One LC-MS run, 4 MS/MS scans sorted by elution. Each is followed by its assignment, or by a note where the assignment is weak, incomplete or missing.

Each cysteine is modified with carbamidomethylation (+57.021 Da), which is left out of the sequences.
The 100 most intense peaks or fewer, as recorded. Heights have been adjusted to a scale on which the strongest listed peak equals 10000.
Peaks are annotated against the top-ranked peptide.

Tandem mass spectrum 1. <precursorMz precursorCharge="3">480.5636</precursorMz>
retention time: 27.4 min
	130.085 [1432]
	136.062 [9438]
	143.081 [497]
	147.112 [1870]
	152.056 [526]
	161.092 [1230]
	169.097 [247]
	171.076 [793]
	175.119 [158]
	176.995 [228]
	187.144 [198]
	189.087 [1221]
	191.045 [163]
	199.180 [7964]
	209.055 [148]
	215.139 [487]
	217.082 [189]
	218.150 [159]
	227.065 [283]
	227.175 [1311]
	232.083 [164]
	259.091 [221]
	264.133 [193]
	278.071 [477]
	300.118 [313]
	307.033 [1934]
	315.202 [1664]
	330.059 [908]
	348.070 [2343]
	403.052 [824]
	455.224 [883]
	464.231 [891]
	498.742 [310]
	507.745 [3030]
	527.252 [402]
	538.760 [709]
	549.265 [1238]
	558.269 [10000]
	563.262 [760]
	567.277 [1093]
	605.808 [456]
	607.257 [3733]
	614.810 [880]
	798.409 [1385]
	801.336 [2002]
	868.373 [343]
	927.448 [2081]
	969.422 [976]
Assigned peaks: y1 = 147.112 | y2 = 218.150 | y3 = 315.202 | y10^2+ = 607.257 | b2 = 227.175 | y1-17 = 130.085 | y7-98 = 798.409 | y8-98 = 927.448 | y8-98^2+ = 464.231 | y9-98^2+ = 507.745 | y10-98^2+ = 558.269 | y11-98^2+ = 614.810 | a2 = 199.180 | TS-28 internal = 161.092 | PA internal = 169.097 | TS-18 internal = 171.076 | IT-28 internal = 187.144 | TS internal = 189.087 | IT internal = 215.139 | SE internal = 217.082 | EE internal = 259.091
Sequence: LITSEEERS(+79.97)PAK - 0.98
Theoretical neutral mass: 1438.6705 Da | Explained intensity: 60% | Bonds covered: 4 of 11

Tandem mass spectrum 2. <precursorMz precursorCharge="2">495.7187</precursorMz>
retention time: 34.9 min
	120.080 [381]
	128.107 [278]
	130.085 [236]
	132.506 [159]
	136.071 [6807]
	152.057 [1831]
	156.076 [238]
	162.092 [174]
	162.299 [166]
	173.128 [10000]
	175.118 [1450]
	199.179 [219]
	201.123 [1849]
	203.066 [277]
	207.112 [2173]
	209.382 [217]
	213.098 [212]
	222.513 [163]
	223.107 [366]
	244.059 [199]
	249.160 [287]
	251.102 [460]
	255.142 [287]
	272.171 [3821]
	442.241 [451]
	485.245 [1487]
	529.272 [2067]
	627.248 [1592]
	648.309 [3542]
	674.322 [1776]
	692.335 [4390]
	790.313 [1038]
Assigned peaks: y1 = 175.118 | y2 = 272.171 | y5 = 627.248 | y6 = 790.313 | b2 = 201.123 | y2-17 = 255.142 | y4-98 = 442.241 | y5-98 = 529.272 | y6-98 = 692.335 | a2 = 173.128 | YS-28 internal = 223.107 | YS internal = 251.102
Sequence: SLYSTS(+79.97)PR - 0.80; else SLYST(+79.97)SPR - 0.10; else SLYS(+79.97)TSPR - 0.10

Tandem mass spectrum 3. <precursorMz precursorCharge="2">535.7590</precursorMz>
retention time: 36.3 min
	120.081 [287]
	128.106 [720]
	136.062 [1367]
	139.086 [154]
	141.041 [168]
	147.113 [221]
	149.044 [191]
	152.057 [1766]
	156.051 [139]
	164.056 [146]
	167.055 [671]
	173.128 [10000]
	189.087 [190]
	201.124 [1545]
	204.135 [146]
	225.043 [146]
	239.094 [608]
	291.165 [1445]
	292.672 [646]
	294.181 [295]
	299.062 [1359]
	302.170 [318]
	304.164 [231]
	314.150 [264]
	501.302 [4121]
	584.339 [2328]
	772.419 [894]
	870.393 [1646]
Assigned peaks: y1 = 147.113 | y2 = 204.135 | y3 = 291.165 | y5 = 501.302 | y8 = 870.393 | b2 = 201.124 | b3 = 302.170 | y6-98 = 584.339 | y6-98^2+ = 292.672 | y8-98 = 772.419 | a2 = 173.128 | TS internal = 189.087
Sequence: SITST(+79.97)PLSGK - 0.98
Theoretical neutral mass: 1069.5057 Da | Explained intensity: 73% | Bonds covered: 6 of 9

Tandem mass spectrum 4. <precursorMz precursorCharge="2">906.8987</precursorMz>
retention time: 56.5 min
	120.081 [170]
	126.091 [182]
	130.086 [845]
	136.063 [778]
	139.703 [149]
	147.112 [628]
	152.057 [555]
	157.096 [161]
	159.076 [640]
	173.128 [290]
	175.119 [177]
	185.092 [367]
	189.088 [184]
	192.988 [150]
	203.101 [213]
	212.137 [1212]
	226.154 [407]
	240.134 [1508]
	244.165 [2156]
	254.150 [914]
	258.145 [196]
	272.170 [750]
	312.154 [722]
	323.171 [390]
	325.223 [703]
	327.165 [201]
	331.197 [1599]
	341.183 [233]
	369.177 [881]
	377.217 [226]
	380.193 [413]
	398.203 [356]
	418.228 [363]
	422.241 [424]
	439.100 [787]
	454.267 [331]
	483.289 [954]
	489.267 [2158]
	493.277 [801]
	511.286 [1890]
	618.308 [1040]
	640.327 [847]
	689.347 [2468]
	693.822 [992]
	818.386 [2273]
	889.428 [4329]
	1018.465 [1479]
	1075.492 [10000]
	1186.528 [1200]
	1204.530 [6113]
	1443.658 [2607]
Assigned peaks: y1 = 147.112 | y2 = 244.165 | y3 = 331.197 | y4 = 418.228 | y5 = 489.267 | y6 = 618.308 | y7 = 689.347 | y8 = 818.386 | y9 = 889.428 | y10 = 1018.465 | y11 = 1075.492 | y12 = 1204.530 | b2 = 159.076 | y1-17 = 130.086 | y2-18 = 226.154 | y12-18 = 1186.528 | y14-98^2+ = 693.822 | y15-98 = 1443.658 | b3-18 = 254.150 | b5-98 = 398.203 | b6-98 = 511.286 | b7-98 = 640.327 | SP-28 internal = 157.096 | SP internal = 185.092 | SLG-18 internal = 240.134 | SLG internal = 258.145
Sequence: ASLGS(+79.97)LEGEAEAEASSPK - 0.99
Theoretical neutral mass: 1811.7826 Da | Explained intensity: 80% | Bonds covered: 13 of 17

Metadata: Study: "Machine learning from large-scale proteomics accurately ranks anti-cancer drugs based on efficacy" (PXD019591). The biological source of the sample is Homo sapiens. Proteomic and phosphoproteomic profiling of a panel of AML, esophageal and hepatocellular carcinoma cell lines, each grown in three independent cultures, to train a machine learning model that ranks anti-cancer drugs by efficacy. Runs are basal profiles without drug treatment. The proteins had been digested by trypsin. Acquisition was done on Q Exactive Plus.